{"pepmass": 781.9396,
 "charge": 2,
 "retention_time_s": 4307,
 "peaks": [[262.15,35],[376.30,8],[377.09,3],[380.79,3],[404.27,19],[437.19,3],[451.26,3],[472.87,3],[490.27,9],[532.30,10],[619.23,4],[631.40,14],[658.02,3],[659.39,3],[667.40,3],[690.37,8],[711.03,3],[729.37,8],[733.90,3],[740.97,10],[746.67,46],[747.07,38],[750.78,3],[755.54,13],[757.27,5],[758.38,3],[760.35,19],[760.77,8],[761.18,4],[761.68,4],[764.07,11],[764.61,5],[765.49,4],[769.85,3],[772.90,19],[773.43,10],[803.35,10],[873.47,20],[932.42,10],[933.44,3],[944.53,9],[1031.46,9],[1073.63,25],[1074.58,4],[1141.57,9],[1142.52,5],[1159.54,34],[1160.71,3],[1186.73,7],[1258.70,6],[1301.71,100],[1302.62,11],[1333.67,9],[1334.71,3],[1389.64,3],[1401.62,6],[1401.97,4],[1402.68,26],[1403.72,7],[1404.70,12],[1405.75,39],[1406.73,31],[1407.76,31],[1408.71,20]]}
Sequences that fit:
#1 (tmtpro)-VQVEIAEIDSR (99%)
Theoretical neutral mass: 1561.8636 Da | Error: +0.7 ppm | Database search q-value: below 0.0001 | From protein: Polyribonucleotide nucleotidyltransferase (pnp, A0A291QHG1) | Organism: Streptomyces formicae | Order not shown by the fragments: S10-R11
Ion assignments: 262.15 -> y(2) +SR, 377.09 -> y(3) +D, 490.27 -> y(4) +I, 619.23 -> y(5) +E, 690.37 -> y(6) +A, 803.35 -> y(7) +I, 932.42 -> y(8) +E, 1031.46 -> y(9) +V, 1159.54 -> y(10) +Q, 404.27 -> b(1) +(tmtpro)-V, 532.30 -> b(2) +Q, 631.40 -> b(3) +V, 760.35 -> b(4) +E, 873.47 -> b(5) +I, 944.53 -> b(6) +A, 1073.63 -> b(7) +E, 1186.73 -> b(8) +I, 1301.71 -> b(9) +D, 1141.57 -> y(10)-H2O, 376.30 -> a(1), 772.90 -> prec-H2O++, 933.44 -> y(8) M+1, 1074.58 -> b(7) M+1, 1160.71 -> y(10) M+1, 1302.62 -> b(9) M+1

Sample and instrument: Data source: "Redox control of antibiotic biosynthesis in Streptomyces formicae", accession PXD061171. The biological material was derived from Streptomyces formicae. Conditions of this sample: material: whole-cell biomass; medium: SFM agar; time: 5 days growth. Cleaved with trypsin. Instrument: Orbitrap Eclipse; fragmentation: CID. The fragment scans are low resolution (about ±0.5 m/z).